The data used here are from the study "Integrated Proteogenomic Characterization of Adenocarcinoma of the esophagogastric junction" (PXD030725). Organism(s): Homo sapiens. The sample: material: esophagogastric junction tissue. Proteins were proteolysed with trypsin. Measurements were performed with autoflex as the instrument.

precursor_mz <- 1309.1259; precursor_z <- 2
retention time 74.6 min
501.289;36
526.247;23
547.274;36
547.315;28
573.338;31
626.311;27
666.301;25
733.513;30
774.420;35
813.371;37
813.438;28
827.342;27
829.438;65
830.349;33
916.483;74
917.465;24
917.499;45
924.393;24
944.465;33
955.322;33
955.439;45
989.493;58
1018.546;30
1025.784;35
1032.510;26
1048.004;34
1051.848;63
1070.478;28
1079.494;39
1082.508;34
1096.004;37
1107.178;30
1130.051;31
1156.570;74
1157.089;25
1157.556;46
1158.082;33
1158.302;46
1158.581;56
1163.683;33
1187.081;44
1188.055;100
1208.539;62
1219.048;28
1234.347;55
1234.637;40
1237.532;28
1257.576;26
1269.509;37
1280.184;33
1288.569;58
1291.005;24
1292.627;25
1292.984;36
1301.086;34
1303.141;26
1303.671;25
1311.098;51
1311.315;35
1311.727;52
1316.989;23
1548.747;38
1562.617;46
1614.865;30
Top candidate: ELPSEQQEQWEAFVSGPLAETNK
Confidence: toss-up, 60%
Other contenders: -
Marked peaks: y21++ = 1188.055; y9 = 916.483; y8 = 829.438; y14 = 1548.747; y19++ = 1096.004; b10-H2O = 1237.532; b6-H2O = 666.301; b8-NH3 = 924.393